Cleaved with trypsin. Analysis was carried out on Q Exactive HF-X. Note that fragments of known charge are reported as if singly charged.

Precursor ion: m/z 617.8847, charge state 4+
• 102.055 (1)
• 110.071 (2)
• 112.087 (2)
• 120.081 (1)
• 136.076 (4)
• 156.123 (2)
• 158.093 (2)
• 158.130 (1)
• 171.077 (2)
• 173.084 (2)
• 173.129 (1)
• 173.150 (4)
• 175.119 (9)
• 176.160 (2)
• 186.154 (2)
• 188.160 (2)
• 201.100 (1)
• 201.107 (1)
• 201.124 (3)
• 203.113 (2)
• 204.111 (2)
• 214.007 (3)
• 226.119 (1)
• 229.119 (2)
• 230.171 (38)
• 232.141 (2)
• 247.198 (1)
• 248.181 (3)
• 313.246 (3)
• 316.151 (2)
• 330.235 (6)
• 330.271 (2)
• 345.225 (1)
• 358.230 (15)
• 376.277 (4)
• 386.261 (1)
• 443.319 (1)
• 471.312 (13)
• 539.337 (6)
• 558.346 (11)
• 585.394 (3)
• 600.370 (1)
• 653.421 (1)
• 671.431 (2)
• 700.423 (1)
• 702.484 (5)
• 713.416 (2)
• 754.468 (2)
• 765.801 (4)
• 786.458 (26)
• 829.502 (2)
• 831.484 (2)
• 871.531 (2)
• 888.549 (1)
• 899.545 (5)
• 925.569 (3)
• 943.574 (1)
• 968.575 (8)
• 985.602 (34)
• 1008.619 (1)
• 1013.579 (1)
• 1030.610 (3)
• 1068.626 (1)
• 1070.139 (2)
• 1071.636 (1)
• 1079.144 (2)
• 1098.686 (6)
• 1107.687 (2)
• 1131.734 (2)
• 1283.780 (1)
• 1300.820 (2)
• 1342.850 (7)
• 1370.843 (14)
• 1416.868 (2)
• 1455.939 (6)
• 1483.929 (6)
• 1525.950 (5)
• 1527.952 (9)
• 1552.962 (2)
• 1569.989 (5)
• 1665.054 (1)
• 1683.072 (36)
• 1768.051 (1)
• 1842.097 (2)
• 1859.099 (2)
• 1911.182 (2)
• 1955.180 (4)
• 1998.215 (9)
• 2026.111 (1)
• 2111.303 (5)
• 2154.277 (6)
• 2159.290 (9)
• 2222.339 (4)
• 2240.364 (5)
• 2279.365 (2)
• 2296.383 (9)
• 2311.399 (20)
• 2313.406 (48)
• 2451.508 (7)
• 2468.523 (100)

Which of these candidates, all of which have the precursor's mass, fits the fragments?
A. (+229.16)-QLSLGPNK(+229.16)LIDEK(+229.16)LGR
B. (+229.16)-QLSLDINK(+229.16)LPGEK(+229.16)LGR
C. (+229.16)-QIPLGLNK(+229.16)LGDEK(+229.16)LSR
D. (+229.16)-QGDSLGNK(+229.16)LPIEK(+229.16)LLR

Answer: B, (+229.16)-QLSLDINK(+229.16)LPGEK(+229.16)LGR.

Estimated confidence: 99%
Peak identities:
102.055 → immonium E
112.087 → immonium R-NH3
158.093 → y1-NH3
175.119 → y1
230.171 → intact tag
232.141 → y2
316.151 → int. SLD
330.235 → a1
345.225 → y3
358.230 → b1
443.319 → a2
471.312 → b2
558.346 → b3
585.394 → int. INK(+229.16)
653.421 → b4-H2O
671.431 → b4
700.423 → int. DINK(+229.16)
702.484 → y4
754.468 → int. PGEK(+229.16)L
786.458 → b5
888.549 → y6
899.545 → b6
968.575 → y7-NH3
985.602 → y7
1013.579 → b7
1098.686 → y8
1342.850 → a8
1370.843 → b8
1455.939 → y9
1483.929 → b9
1552.962 → y10-NH3
1569.989 → y10
1665.054 → y11-H2O
1683.072 → y11
1911.182 → y13
1998.215 → y14
2111.303 → y15
2468.523 → prec